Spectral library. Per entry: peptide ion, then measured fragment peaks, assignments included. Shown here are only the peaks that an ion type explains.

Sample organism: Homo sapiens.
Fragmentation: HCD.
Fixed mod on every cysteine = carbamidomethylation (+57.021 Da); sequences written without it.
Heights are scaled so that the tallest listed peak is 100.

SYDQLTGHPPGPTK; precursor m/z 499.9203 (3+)
110.073(5) <imm(H)>
129.103(5) <y1-H2O>
136.077(25) <imm(Y)>
147.113(4) <y1>
195.089(2) <internal-GH>
223.109(100) <a2>
244.095(23) <internal-DQ>
251.105(6) <b2>
296.139(4) <internal-TGH>
298.677(4) <y6++>
357.180(3) <internal-DQL>
366.132(3) <b3>
402.235(3) <y4>
446.243(6) <y9++>
502.785(3) <y10++>
557.806(3) <y11-H2O++>
558.301(11) <y11-NH3++>
578.338(4) <y6-H2O>
596.345(71) <y6>
615.329(3) <y12-H2O++>
624.325(28) <y12++>
733.403(3) <y7>
790.423(8) <y8>
891.477(14) <y9>
1004.559(13) <y10>
Est. probability: 0.99

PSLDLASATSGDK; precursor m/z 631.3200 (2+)
129.103(26) <y1-H2O>
130.087(11) <y1-NH3>
145.098(16) <internal-AT-CO>
147.113(11) <y1>
157.098(38) <a2>
167.082(44) <b2-H2O>
173.093(17) <internal-AT>
185.093(56) <b2>
229.118(10) <internal-LD>
244.131(11) <y2-H2O>
280.167(34) <b3-H2O>
298.177(10) <b3>
316.153(14) <internal-SLD>
319.161(17) <y3>
395.194(13) <b4-H2O>
406.195(34) <y4>
413.205(66) <b4>
498.295(15) <a5>
507.243(34) <y5>
526.290(9) <b5>
578.280(26) <y6>
665.312(78) <y7>
736.350(100) <y8>
849.435(53) <y9>
964.461(64) <y10>
1077.547(40) <y11>
1164.581(43) <y12>
Est. probability: 0.99

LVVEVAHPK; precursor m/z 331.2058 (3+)
110.073(54) <imm(H)>
129.104(55) <y1-H2O>
130.089(11) <y1-NH3>
147.115(12) <y1>
185.167(100) <a2>
213.163(23) <b2>
226.157(6) <y2-H2O>
244.169(67) <y2>
308.175(58) <internal-VAH>
381.230(27) <y3>
390.234(8) <y7++>
437.220(32) <internal-EVAH>
452.266(29) <y4>
551.337(77) <y5>
662.370(23) <y6-H2O>
680.384(89) <y6>
779.447(8) <y7>
Est. probability: 0.99

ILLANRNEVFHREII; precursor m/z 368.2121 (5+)
110.072(5) <imm(H)>
120.081(10) <imm(F)>
199.181(31) <a2>
227.176(5) <b2>
334.191(6) <y5++>
342.187(2) <internal-ANR>
399.214(3) <y6-NH3++>
407.726(14) <y6++>
457.260(19) <y7++>
476.251(15) <y11+++>
499.931(100) <y12+++>
521.783(2) <y8++>
537.626(36) <y13+++>
570.292(3) <y9-NH3++>
578.803(10) <y9++>
648.341(4) <y10-NH3++>
648.843(5) <y10-NH3++ 13C>
650.350(8) <y5-NH3>
705.367(5) <y11-NH3++>
740.883(3) <y12-NH3++>
797.423(6) <y6-NH3>
Est. probability: 0.90

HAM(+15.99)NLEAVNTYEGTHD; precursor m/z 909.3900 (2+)
110.072(92) <imm(H)>
181.109(27) <a2>
209.103(100) <b2>
239.114(4) <internal-TH>
253.093(19) <y2-H2O>
271.104(90) <y2>
292.141(4) <b3-CH4SO>
296.136(4) <internal-GTH>
333.122(4) <internal-AM(+15.99)N>
338.127(5) <b3-H2O>
372.150(13) <y3>
411.164(5) <y4-H2O>
429.173(42) <y4>
470.180(13) <b4>
519.267(7) <b5-CH4SO>
540.207(18) <y5-H2O>
549.258(13) <b10++>
555.269(5) <a5>
558.218(13) <y5>
583.265(17) <b5>
648.307(13) <b6-CH4SO>
712.312(16) <b6>
719.348(14) <b7-CH4SO>
721.279(17) <y6>
755.349(4) <a7>
783.347(13) <b7>
818.411(15) <b8-CH4SO>
877.393(18) <prec-CH4SO++>
877.894(21) <prec-CH4SO++ 13C>
882.415(19) <b8>
900.386(6) <prec-H2O++>
918.358(6) <y8-H2O>
932.462(4) <b9-CH4SO>
936.370(30) <y8>
996.457(6) <b9>
1017.437(4) <y9-H2O>
1035.438(20) <y9>
1106.476(27) <y10>
1235.521(13) <y11>
1444.648(4) <y13-H2O>
1462.646(6) <y13>
Est. probability: 0.99